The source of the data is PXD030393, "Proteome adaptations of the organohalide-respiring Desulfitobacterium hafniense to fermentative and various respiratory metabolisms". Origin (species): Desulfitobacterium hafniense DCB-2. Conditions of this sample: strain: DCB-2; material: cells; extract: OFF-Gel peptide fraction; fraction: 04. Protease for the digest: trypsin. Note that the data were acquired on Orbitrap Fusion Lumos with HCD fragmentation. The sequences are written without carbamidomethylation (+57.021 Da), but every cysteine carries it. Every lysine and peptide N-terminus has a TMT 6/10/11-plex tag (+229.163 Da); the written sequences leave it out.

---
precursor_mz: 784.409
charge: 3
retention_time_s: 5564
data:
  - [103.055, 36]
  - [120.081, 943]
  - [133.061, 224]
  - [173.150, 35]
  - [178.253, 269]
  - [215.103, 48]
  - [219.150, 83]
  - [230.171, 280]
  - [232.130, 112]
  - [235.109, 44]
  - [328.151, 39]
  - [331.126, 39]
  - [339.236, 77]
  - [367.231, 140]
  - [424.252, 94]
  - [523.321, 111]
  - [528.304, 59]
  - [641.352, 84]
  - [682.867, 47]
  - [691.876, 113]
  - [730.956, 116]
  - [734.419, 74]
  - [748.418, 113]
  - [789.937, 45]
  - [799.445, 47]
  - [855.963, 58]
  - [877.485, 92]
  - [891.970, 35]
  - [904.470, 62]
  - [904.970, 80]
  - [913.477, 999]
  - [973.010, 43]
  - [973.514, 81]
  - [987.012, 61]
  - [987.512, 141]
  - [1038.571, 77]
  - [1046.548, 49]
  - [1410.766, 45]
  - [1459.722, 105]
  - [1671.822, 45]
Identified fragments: y1 +N 133.061, y2 +V 232.130, b1 +H 367.231, b2 +G 424.252, b3 +V 523.321, b7 2+ 528.304, b9 2+ +PE 641.352, b10 2+ +T 691.876, b11 2+ +L 748.418, b13 2+ +TN 855.963, b14 2+ +D 913.477, b15 2+ +F 987.012, y2-NH3 215.103, b7-NH3 1038.571, b10-H2O 2+ 682.867, b12-H2O 2+ 789.937, b14-H2O 2+ 904.470, b14-NH3 2+ 904.970, a1 339.236, PET internal 328.151, TND internal 331.126, imm(F) 120.081, tag ion 230.171, b15 2+ 13C 987.512
Best match: HGVFTQRPETLTNDFFVN, 99%
Mods: only the fixed ones | Formula: C104[13C]4H160N27[15N]O31 | Calculated monoisotopic mass: 2350.1909 Da | Bonds covered: 12 of 17 | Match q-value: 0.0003 | Specificity: one end was not made by the enzyme | Residues the ladder does not order: F4-R7, P8-E9, T12-N13